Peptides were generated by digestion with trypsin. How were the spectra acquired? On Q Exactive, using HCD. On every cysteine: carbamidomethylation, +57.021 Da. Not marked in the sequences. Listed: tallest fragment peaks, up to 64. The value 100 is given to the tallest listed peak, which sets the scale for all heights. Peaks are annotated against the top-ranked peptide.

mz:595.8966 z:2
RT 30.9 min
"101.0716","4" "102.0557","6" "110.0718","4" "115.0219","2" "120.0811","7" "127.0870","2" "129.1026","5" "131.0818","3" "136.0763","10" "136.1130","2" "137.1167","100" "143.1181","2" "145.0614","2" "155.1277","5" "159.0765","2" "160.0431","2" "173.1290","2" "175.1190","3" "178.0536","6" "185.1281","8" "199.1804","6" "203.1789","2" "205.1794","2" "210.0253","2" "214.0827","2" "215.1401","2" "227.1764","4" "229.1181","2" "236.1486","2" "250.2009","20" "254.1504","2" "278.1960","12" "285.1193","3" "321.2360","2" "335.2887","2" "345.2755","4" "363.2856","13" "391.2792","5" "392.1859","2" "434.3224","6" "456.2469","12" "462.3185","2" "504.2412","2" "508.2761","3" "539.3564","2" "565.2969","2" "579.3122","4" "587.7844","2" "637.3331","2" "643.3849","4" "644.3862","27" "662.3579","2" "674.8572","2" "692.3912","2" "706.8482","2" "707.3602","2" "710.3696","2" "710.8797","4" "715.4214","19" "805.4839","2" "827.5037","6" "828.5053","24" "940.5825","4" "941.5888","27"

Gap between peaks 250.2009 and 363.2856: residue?
Difference 113.0847, in line with leucine or isoleucine (L/I) (residue mass 113.0841).

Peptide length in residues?
A total of 10 residues.

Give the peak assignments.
{"immonium E": 102.0557, "y1-H2O": 137.1167, "y1": 155.1277, "b2": 250.2009, "y2": 321.2360, "a3": 335.2887, "b3-H2O": 345.2755, "b3": 363.2856, "internal-K[+8.0142]IIA": 434.3224, "y9 2+": 539.3564, "y5": 644.3862, "y6": 715.4214, "y7": 828.5053, "y8": 941.5888}

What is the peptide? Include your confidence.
{"IK[+8.0142]IIAPPER[+10.0083]K[+8.0142]": 0.99}

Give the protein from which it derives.
Actin, cytoplasmic 2 (ACTG1, P63261, Homo sapiens), residues 327 to 336 (shared; other genes: 6).

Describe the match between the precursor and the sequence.
Theory gives m/z 595.8951; the error is then +2.5 ppm.